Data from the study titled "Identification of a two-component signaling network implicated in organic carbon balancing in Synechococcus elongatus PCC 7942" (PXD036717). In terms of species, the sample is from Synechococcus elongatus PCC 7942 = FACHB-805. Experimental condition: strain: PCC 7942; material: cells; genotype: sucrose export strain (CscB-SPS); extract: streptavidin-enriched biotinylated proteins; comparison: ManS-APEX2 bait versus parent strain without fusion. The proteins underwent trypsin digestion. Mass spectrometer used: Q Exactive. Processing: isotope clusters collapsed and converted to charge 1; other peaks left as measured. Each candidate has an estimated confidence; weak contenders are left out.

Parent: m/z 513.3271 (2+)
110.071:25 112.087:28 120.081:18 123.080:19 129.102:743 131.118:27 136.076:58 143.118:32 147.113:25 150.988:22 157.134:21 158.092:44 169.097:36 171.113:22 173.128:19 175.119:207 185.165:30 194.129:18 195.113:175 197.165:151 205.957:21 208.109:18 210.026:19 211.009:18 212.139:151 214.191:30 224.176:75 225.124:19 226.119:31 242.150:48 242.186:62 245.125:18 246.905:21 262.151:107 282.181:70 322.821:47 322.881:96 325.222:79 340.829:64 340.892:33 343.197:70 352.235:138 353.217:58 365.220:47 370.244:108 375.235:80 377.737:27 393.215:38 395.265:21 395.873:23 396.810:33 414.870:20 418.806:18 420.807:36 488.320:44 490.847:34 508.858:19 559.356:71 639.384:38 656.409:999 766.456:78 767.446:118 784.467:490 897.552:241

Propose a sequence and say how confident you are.
KIQPALISR
Chance of being right: 99%

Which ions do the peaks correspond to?
656.41: y6; 784.47: y7; 897.55: y8; 175.12: y1; 352.24: b3-H2O; 767.45: y7-NH3; 370.24: b3; 262.15: y2; 375.24: y3; 766.46: y7-H2O; 224.18: b2-H2O; 559.36: y5; 282.18: int(PAL); 242.19: b2; 353.22: b3-NH3; 242.15: int(IQ); 158.09: y1-NH3; 488.32: y4; 639.38: y6-NH3; 169.10: int(PA); 226.12: int(QP); 214.19: a2; 112.09: imm(R-NH3); 395.27: int(PALI); 245.13: y2-NH3

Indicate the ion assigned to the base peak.
Peak m/z 656.409 -> y6: the last 6 residues (PALISR), charge 1+.

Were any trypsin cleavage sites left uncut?
Total missed: 1 (after K1).

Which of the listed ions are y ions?
y1, y2, y3, y4, y5, y6, y7 and y8.

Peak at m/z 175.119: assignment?
The ion y1 accounts for m/z 175.119: the last residue (R), charge 1+.